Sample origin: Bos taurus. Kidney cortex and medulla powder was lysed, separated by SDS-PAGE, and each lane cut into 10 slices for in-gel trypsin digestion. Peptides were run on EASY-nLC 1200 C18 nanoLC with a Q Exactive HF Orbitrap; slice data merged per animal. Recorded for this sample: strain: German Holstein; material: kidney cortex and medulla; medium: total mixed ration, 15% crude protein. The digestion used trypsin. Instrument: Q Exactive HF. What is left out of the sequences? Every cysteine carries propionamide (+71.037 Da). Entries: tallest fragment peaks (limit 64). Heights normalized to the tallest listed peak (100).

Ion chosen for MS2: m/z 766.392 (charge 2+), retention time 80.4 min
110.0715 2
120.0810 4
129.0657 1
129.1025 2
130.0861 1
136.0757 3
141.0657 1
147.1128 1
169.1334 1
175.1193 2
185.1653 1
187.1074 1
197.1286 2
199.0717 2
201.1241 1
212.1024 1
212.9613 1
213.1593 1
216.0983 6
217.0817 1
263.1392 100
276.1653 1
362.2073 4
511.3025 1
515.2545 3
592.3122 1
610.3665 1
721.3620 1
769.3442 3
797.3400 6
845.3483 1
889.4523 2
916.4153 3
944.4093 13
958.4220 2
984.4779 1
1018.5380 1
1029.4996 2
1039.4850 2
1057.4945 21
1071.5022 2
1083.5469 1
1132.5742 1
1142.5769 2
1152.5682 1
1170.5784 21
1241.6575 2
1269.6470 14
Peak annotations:
  110.0715 immonium H
  120.0810 immonium F
  169.1334 int. VP-CO
  185.1653 int. IV-CO
  187.1074 b2+
  197.1286 int. VP
  199.0717 int. SE-H2O
  213.1593 int. IV
  217.0817 int. SE
  263.1392 y2+
  362.2073 y3+
  511.3025 int. HFLI
  769.3442 a7+
  797.3400 b7+
  916.4153 a8+
  944.4093 b8+
  1029.4996 a9+
  1039.4850 b9-H2O+
  1057.4945 b9+
  1142.5769 a10+
  1152.5682 b10-H2O+
  1170.5784 b10+
  1241.6575 a11+
  1269.6470 b11+
Peptide call: VSSEQEHFLIVPF [99%]
Calculated monoisotopic mass: 1530.7718 Da; Bonds covered: 6 of 12; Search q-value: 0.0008; Source protein: Alpha-adducin (ADD1, A0A3Q1MTX3); Protein positions: 173-185; Observed mass: 1530.769 Da